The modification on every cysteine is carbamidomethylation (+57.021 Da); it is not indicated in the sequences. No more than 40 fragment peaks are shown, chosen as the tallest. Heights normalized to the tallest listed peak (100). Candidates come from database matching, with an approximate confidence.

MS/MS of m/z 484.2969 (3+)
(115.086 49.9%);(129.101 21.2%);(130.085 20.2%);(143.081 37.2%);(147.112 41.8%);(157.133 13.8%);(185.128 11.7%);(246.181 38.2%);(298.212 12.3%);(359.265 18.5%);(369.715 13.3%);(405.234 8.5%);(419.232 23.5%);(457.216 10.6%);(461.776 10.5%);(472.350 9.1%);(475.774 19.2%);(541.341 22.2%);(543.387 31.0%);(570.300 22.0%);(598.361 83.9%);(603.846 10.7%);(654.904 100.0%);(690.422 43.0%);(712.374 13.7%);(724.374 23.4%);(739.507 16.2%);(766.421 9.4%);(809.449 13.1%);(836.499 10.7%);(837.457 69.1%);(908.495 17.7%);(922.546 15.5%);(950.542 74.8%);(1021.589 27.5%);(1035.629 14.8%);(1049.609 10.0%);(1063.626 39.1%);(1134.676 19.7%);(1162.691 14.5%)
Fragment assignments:
147.112	y(1) +K
246.181	y(2) +V
359.265	y(3) +L
472.350	y(4) +L
543.387	y(5) +A
739.507	y(7) +PV
541.341	y(10)^2 +ARD
598.361	y(11)^2 +N
654.904	y(12)^2 +L
690.422	y(13)^2 +A
143.081	b(2) +AA
712.374	b(7)
908.495	b(9) +PV
129.101	y(1)-H2O
130.085	y(1)-NH3
115.086	a(2)
157.133	internal-AL-CO
185.128	internal-AL
298.212	internal-ALL
457.216	internal-NARD
Peptide: AALNARDPVALLVK (0.99)
Molecular formula: C65H115N19O18
Calculated mass: 1449.8667 Da
Taxon: Toxoplasma gondii
Observed mass: 1449.869 Da
Residues whose order the peaks leave open: A5-D7, P8-V9

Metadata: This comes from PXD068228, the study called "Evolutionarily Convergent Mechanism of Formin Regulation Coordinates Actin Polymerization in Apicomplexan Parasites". The sample under study is from Toxoplasma gondii ME49. Sample conditions: strain: ME49; extract: in-gel tryptic digest. The peptides come from proteins digested with trypsin. The instrument used was Orbitrap Eclipse.